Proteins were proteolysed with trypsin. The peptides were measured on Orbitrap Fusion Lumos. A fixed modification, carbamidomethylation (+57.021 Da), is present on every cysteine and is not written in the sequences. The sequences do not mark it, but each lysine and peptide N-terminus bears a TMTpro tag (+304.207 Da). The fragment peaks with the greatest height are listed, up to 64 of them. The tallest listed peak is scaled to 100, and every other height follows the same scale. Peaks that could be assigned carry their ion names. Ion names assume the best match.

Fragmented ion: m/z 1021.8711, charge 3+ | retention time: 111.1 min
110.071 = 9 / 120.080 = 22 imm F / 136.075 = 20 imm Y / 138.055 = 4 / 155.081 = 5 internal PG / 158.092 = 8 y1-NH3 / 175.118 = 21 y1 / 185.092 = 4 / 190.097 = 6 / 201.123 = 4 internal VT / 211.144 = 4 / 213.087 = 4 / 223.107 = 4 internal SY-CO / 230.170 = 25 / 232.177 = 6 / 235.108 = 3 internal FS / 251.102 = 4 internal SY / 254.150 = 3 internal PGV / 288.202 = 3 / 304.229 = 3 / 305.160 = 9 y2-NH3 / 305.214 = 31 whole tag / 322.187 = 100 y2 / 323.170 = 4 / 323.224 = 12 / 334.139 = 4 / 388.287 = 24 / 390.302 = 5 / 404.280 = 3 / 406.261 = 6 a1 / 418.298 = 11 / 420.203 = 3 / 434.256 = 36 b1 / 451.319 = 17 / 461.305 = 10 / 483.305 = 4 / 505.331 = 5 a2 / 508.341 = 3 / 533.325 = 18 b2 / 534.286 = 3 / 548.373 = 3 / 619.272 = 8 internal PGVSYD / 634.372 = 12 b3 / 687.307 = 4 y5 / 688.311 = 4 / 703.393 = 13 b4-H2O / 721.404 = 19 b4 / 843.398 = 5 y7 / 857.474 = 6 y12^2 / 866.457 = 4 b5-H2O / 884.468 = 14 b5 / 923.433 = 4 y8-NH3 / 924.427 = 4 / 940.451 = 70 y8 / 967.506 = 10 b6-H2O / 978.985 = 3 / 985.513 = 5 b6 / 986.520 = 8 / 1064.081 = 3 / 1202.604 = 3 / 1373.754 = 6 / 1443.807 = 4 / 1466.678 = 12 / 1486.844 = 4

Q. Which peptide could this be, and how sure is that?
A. EVTSYTFSMDILKPGVSYDFR, 99%